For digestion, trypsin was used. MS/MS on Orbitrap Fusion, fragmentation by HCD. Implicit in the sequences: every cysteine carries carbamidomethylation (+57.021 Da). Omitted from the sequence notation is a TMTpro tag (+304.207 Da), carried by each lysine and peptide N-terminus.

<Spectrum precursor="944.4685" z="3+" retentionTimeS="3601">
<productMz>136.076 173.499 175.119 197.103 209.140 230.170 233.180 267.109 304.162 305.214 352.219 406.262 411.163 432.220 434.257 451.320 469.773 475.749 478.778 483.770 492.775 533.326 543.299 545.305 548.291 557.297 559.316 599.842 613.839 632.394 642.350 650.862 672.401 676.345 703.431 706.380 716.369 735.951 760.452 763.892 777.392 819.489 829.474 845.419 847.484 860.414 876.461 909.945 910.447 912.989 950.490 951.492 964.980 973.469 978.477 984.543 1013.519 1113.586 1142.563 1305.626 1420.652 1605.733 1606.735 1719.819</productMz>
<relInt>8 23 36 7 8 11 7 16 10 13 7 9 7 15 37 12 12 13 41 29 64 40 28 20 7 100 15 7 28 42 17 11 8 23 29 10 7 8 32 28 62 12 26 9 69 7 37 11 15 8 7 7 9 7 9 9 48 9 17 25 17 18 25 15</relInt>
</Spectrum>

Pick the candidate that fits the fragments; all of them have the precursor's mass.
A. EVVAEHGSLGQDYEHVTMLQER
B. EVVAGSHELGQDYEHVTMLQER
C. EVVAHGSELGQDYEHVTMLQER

Candidate B, EVVAGSHELGQDYEHVTMLQER. Match counts for b and y ions: 25 for A, 29 for B and 27 for C.

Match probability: 0.99
Annotated peaks: y1 = 175.119 | y2 = 304.162 | y3 = 432.220 | y4 = 545.305 | y5 = 676.345 | y6 = 777.392 | y7 = 876.461 | y8 = 1013.519 | y9 = 1142.563 | y10 = 1305.626 | y11 = 1420.652 | y13 = 1605.733 | b1 = 434.257 | b2 = 533.326 | b3 = 632.394 | b4 = 703.431 | b5 = 760.452 | b6 = 847.484 | b7 = 984.543 | b7^2+ = 492.775 | b8 = 1113.586 | b8^2+ = 557.297 | b9^2+ = 613.839 | b10^2+ = 642.350 | b11^2+ = 706.380 | b12^2+ = 763.892 | b13^2+ = 845.419 | b14^2+ = 909.945 | b15^2+ = 978.477 | b6-18 = 829.474 | b7-18^2+ = 483.770 | b8-18^2+ = 548.291 | a1 = 406.262 | a6 = 819.489 | HE internal = 267.109 | GSHE internal = 411.163 | Imm-Y = 136.076 | whole tag = 305.214 | b14^2+ 13C = 910.447 | y13 13C = 1606.735